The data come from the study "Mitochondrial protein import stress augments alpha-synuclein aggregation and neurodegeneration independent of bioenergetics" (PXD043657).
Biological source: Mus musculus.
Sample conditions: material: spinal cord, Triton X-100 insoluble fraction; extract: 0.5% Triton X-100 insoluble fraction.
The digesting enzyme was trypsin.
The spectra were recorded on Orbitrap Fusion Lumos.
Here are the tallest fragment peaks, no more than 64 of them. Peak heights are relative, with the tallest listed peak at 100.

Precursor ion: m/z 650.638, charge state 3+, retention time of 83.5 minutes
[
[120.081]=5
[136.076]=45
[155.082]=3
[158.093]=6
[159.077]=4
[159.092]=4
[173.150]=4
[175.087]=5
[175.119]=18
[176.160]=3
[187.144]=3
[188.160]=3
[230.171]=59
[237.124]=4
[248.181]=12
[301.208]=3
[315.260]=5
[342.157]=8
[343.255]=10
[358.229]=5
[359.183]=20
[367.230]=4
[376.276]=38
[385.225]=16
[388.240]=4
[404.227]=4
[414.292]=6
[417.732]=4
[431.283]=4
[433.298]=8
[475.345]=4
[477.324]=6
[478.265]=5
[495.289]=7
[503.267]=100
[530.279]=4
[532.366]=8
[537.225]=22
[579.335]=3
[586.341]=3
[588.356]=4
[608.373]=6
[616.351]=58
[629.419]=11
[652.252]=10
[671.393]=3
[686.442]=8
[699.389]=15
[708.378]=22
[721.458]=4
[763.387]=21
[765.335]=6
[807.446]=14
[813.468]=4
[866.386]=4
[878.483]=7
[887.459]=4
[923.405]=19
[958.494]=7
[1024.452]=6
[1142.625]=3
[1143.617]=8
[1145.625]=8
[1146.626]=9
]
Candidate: [+229.1629]-GTDIM[+15.9949]YTGTLDC[+57.0215]W[+15.9949]R
Confidence: very likely, 90%
Formula: C80[13C]4H129N20[15N]O28S2
Theoretical neutral mass: 1948.8862 Da
Intensity explained: 57%
Cleavages seen: 11 of 13
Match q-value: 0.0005
Species: Mus musculus
Residues whose order the peaks leave open: G1-T2, C12-W13
Explained peaks: {"y1 +R": 175.119, "y3 +C[+57.0215]W[+15.9949]": 537.225, "y4 +D": 652.252, "y5 +L": 765.335, "y6 +T": 866.386, "y7 +G": 923.405, "y8 +T": 1024.452, "b2 +[+229.1629]-GT": 388.240, "b3 +D": 503.267, "b4 +I": 616.351, "b5 +M[+15.9949]": 763.387, "y1-NH3": 158.093, "y2-H2O": 359.183, "b5-CH4SO": 699.389, "a4": 588.356, "int. TG": 159.077, "immonium Y": 136.076, "immonium W": 159.092, "cleaved tag": 230.171}